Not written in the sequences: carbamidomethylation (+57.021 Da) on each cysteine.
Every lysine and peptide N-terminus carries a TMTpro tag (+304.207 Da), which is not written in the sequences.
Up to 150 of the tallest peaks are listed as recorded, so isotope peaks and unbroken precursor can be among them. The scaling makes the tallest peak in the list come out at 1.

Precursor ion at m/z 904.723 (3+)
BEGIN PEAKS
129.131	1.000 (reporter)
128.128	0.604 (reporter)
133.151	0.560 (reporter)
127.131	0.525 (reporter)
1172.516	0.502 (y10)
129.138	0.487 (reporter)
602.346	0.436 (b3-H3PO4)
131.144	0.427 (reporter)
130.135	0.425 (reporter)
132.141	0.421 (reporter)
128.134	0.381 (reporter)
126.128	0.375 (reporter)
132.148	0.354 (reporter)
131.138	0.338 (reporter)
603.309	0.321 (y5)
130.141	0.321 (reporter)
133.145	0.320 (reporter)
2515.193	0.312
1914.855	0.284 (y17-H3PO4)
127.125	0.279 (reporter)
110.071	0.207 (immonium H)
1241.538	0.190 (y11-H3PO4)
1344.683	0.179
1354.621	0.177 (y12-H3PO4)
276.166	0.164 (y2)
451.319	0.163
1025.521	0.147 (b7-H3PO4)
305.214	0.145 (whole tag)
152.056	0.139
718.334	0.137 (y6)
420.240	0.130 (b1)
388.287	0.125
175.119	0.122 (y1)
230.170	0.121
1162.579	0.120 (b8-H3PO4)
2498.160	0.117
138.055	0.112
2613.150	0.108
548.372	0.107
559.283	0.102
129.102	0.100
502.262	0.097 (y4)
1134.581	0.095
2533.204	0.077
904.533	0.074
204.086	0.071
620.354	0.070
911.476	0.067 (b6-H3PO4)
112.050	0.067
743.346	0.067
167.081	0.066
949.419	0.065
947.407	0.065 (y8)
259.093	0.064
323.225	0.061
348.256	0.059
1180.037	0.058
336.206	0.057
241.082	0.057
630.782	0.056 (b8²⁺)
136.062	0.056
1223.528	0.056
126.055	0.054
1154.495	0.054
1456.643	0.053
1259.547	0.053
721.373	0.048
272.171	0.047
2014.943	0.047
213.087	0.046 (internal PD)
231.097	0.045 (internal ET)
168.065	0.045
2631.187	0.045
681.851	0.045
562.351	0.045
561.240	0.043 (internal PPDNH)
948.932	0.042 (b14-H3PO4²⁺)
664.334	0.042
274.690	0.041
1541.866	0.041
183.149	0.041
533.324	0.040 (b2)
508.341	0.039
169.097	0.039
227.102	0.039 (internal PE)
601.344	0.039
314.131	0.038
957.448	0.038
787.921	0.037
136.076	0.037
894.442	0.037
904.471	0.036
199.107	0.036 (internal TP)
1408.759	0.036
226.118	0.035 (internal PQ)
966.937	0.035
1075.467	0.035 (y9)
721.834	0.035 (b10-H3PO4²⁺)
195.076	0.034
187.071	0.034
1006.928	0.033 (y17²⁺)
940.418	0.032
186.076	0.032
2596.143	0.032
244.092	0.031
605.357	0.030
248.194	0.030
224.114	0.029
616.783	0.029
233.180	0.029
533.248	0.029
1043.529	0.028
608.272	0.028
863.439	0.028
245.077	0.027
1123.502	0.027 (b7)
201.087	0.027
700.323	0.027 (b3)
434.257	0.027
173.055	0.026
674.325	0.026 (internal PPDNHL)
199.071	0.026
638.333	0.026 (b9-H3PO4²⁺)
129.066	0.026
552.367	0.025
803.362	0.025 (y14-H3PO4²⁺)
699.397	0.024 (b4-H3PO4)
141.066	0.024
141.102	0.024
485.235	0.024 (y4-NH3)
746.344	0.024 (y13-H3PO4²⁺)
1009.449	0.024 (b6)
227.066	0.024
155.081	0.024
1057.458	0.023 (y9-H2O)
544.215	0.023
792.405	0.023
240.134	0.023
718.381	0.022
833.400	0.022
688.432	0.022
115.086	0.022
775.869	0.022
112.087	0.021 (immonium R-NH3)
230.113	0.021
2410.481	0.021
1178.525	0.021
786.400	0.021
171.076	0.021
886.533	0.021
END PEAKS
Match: DLS(+79.97)PPDNHLS(+79.97)PQNDDTPETR (very strong, 99%)
PTMs: phosphorylation on S3 and phosphorylation on S10
Chemical formula: C100[13C]7H169N29[15N]2O47P2
Intensity explained: 69%
Bonds covered: 14 of 19
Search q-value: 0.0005
Order taken from the database: P4-D6, L9-S10, N13-D14, P17-E18

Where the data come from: Origin (species): Rattus norvegicus. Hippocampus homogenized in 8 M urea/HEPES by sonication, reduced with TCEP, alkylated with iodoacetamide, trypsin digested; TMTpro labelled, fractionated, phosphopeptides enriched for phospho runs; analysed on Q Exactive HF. Sample conditions: material: hippocampus; time: aged (70 weeks old at start); extract: phosphopeptide enrichment; tmt mix: ethanol gavage and water gavage rats; fraction: 11. The peptides result from digestion with trypsin. Recorded on Q Exactive HF.